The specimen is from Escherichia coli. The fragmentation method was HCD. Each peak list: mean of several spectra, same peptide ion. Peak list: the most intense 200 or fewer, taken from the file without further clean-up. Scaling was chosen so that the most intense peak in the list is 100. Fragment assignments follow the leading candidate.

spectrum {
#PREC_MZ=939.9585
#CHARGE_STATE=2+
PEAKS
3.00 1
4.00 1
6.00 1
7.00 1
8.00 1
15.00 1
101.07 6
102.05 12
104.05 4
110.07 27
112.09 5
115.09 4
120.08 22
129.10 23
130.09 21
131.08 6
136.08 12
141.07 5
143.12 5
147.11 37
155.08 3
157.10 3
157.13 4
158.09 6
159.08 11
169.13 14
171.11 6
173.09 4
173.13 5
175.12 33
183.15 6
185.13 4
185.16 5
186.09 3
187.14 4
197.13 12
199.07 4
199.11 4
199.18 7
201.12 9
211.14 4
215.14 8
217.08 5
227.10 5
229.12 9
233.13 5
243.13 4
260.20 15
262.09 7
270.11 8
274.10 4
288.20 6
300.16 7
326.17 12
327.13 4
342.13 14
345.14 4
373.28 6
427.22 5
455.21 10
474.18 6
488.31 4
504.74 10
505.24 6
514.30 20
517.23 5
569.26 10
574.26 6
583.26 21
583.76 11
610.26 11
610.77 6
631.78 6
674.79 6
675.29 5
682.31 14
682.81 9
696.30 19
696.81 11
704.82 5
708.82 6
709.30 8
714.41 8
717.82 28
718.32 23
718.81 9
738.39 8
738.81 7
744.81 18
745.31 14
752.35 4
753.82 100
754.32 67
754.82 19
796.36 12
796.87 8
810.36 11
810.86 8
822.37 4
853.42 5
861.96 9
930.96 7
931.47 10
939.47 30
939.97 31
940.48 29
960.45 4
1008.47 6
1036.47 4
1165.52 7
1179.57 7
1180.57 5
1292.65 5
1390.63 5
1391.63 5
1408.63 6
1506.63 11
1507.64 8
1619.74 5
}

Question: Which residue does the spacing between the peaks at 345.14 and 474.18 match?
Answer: The two peaks differ by 129.04; this matches glutamate (E), residue mass 129.04.

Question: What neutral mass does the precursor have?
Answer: 1877.902 Da, where the mass equals 2 times (m/z − 1.00728).

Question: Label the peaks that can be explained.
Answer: 147.11 (y1), 260.20 (y2), 373.28 (y3), 488.31 (y4), 714.41 (y6), 1179.57 (y10), 1292.65 (y11), 159.08 (b2), 345.14 (b4), 474.18 (b5), 1165.52 (b11), 1506.63 (b14), 129.10 (y1-H2O), 130.09 (y1-NH3), 141.07 (b2-H2O), 270.11 (b3-H2O), 327.13 (b4-H2O), 569.26 (b6-H2O), 131.08 (a2), 930.96 (precursor-H2O^2), 939.97 (precursor^2), 274.10 (int SEG), 300.16 (int GEL), 342.13 (int PED), 455.21 (int PEDL), 101.07 (imm. Q), 102.05 (imm. E), 931.47 (precursor-H2O^2 M+1), 940.48 (precursor^2 M+1), 1180.57 (y10 M+1), 1507.64 (b14 M+1)

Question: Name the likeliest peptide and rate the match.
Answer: ASEGELLAQVEPEDLIK with a potassium ion in place of a proton (+37.956 Da) (unlocalised)
Conf.: near certain, 99%